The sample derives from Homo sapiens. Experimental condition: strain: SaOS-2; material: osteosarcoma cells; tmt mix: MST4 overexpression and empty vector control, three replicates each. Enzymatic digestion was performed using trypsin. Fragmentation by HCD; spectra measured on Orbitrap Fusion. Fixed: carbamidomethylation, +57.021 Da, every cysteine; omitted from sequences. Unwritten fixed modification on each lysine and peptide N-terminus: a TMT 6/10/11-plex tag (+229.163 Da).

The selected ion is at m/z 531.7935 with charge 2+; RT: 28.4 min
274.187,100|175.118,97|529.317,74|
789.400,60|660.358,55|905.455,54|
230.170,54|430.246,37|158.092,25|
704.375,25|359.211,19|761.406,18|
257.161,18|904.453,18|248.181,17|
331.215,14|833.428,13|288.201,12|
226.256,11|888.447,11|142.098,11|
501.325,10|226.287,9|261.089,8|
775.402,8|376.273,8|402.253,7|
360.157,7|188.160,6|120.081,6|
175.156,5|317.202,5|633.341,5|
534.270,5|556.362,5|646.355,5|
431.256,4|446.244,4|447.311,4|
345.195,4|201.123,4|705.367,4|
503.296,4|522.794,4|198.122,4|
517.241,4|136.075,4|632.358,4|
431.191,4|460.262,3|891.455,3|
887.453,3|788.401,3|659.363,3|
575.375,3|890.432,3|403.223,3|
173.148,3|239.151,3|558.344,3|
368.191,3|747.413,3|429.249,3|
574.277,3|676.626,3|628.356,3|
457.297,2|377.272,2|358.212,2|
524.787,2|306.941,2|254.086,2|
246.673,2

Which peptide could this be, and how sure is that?
* EAVMEVR, probability 99%

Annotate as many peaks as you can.
y(1)-NH3 = 158.092, y(1) = 175.118, tag ion = 230.170, y(2)-NH3 = 257.161, ME internal = 261.089, y(2) = 274.187, a(1) = 331.215, b(1) = 359.211, VME internal = 360.157, a(2) = 402.253, b(2) = 430.246, AVME internal = 431.191, a(3) = 501.325, y(4)-NH3 = 517.241, b(3) = 529.317, y(4) = 534.270, a(4) = 632.358, y(5) = 633.341, b(4) = 660.358, y(6) = 704.375, a(5) = 761.406, b(5) = 789.400

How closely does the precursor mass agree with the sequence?
Error in ppm: -1.7 (calculated m/z 531.7944).

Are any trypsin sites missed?
No site was missed.

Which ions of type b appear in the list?
b1, b2, b3, b4 and b5.

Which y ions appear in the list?
y1, y2, y4, y5 and y6.